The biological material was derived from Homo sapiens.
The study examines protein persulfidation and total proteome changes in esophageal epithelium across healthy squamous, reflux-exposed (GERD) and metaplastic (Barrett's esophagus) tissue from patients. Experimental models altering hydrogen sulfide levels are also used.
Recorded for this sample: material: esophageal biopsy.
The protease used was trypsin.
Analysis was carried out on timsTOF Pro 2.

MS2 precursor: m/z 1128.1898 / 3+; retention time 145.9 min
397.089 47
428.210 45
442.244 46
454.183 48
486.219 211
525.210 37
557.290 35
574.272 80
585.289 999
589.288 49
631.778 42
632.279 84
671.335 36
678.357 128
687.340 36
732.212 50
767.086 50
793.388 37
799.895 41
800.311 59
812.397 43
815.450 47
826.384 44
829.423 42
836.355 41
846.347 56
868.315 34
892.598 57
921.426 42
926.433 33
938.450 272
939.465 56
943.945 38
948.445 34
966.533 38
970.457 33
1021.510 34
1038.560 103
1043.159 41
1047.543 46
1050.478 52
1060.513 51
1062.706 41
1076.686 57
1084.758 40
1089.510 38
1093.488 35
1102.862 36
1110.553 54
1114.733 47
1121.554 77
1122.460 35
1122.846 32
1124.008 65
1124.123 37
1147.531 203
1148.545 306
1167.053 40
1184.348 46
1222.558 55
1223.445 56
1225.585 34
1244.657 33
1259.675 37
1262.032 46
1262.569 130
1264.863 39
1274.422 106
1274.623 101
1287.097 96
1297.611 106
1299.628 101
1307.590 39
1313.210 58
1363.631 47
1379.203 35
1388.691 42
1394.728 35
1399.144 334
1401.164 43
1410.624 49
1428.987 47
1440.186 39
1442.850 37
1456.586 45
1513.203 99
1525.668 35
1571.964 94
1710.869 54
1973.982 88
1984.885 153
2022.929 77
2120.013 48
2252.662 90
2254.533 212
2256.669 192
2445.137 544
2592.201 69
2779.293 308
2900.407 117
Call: DIEQVPQQPTYVQ[Deamidated]ALFDFDPQEDGELGFR
Probability: 0.60
Other contenders: other [0.40]
Precursor neutral mass: 3381.548 Da
Peaks accounted for: 486.219: b4, 557.290: a5, 574.272: y10²⁺, 585.289: b5, 631.778: y11²⁺, 678.357: y6, 793.388: y7, 836.355: y14²⁺, 921.426: b8-NH3, 938.450: b8, 1050.478: y9, 1124.008: y19²⁺, 1147.531: y10, 1262.569: y11, 1287.097: y22²⁺, 1299.628: b11, 1440.186: y25-H2O²⁺, 1513.203: y26²⁺, 1973.982: b17, 1984.885: y17, 2445.137: y21